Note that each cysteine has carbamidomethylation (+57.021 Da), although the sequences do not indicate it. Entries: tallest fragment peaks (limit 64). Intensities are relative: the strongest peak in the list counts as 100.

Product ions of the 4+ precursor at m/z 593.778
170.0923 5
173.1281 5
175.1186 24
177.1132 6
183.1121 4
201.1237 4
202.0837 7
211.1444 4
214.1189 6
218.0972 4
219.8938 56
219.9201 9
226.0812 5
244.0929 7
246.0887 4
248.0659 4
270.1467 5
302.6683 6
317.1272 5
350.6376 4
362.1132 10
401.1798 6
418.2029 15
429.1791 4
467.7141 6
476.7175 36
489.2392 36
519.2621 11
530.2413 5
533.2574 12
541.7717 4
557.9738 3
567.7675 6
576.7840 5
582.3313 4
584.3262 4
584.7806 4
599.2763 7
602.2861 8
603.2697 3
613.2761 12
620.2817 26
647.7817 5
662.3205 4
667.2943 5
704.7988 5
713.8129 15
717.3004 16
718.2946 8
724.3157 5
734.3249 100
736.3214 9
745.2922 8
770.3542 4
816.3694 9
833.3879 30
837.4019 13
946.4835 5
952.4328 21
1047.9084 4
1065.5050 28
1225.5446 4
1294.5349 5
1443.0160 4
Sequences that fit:
1. YGAHTHGIDICSNIVNMANER (99%)
Mods: only the fixed ones | Chemical formula: C98H154N32O33S2 | Monoisotopic mass: 2371.0797 Da | Species: Plasmodium falciparum | Measured neutral mass: 2371.083 Da | Stretches of unproven order: Y1-T5, S12-N13, N19-E20
Fragment matches:
170.0923 5 ?
173.1281 5 ?
175.1186 24 y1
177.1132 6 ?
183.1121 4 ?
201.1237 4 ?
202.0837 7 internal SN
211.1444 4 ?
214.1189 6 internal VN
218.0972 4 internal NM-CO
219.8938 56 ?
219.9201 9 ?
226.0812 5 internal NE-H2O
244.0929 7 internal NE
246.0887 4 internal NM
248.0659 4 ?
270.1467 5 ?
302.6683 6 ?
317.1272 5 internal NMA
350.6376 4 ?
362.1132 10 internal CSN
401.1798 6 y3-NH3
418.2029 15 y3
429.1791 4 ?
467.7141 6 b9-H2O²⁺
476.7175 36 b9²⁺
489.2392 36 y4
519.2621 11 ?
530.2413 5 b5
533.2574 12 b10²⁺
541.7717 4 ?
557.9738 3 ?
567.7675 6 ?
576.7840 5 ?
582.3313 4 ?
584.3262 4 ?
584.7806 4 ?
599.2763 7 ?
602.2861 8 ?
603.2697 3 ?
613.2761 12 b11²⁺
620.2817 26 y5
647.7817 5 b12-H2O²⁺
662.3205 4 ?
667.2943 5 b6
704.7988 5 b13-H2O²⁺
713.8129 15 b13²⁺
717.3004 16 y6-NH3
718.2946 8 ?
724.3157 5 b7
734.3249 100 y6
736.3214 9 ?
745.2922 8 ?
770.3542 4 b14²⁺
816.3694 9 y7-NH3
833.3879 30 y7
837.4019 13 b8
946.4835 5 y8
952.4328 21 b9
1047.9084 4 ?
1065.5050 28 b10
1225.5446 4 b11
1294.5349 5 ?
1443.0160 4 ?

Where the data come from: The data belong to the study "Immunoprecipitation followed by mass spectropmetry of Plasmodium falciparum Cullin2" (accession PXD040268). This one is from Plasmodium falciparum 3D7. Conditions of this sample: material: asexual blood-stage parasites (saponin-isolated); genotype: PfCullin-2-cDDHA knock-in (HA-tagged); treatment: bait PfCullin-2-HA; extract: anti-HA immunoprecipitate. The peptides result from digestion with trypsin. Data were collected with HCD fragmentation on Q Exactive HF.